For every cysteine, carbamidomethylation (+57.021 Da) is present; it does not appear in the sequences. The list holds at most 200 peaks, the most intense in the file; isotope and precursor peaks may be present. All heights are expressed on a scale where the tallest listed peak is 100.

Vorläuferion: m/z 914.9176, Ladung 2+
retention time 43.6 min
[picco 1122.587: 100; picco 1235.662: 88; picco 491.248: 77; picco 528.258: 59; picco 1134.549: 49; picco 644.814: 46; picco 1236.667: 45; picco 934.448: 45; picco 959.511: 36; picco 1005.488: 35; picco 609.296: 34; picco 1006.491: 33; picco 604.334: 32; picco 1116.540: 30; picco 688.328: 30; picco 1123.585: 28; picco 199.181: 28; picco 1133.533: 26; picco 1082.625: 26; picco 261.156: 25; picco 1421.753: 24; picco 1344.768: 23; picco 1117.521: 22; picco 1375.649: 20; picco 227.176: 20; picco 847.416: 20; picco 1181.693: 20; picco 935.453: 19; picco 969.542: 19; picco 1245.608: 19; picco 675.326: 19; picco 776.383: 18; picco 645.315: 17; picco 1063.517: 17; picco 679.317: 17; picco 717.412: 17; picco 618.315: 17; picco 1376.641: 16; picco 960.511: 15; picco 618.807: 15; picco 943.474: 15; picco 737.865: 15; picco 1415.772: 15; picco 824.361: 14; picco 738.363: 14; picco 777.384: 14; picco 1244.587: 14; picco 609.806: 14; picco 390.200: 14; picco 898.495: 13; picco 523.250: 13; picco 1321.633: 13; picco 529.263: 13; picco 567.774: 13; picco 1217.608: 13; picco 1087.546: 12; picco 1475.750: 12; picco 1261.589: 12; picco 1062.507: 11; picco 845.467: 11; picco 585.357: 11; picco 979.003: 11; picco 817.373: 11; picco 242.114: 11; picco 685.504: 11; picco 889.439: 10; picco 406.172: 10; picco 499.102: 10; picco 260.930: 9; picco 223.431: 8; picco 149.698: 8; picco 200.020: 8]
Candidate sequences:
1. ASFDFQQASATFPFGAH (0.99)
PTMs: none; Formula: C85H113N21O25; Precursor mass error: -0.5 ppm; Share of listed intensity explained: 21%; Backbone bonds with an ion: 8 of 16; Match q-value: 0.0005; Organism: Ferrimicrobium acidiphilum; Measured neutral mass: 1827.821 Da; Cleavage: one end was not made by the enzyme
Assigned peaks: y5 (528.258); y6 (675.326); y7 (776.383); y8 (847.416); y9 (934.448); y10 (1005.488); y11 (1133.533); y12 (1261.589); b7 (824.361); y12-NH3 (1244.587); y5 13C (529.263); y7 13C (777.384); y9 13C (935.453); y10 13C (1006.491)

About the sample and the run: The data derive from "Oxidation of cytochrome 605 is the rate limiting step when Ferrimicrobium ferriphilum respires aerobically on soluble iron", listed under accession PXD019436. This sample is of Ferrimicrobium acidiphilum DSM 19497 origin. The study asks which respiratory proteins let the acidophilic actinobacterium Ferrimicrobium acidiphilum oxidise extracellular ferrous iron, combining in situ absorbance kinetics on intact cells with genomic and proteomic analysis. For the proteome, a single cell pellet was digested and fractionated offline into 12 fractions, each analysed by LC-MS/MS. Proteolysis: trypsin. Spectra were recorded on Orbitrap Fusion using HCD fragmentation.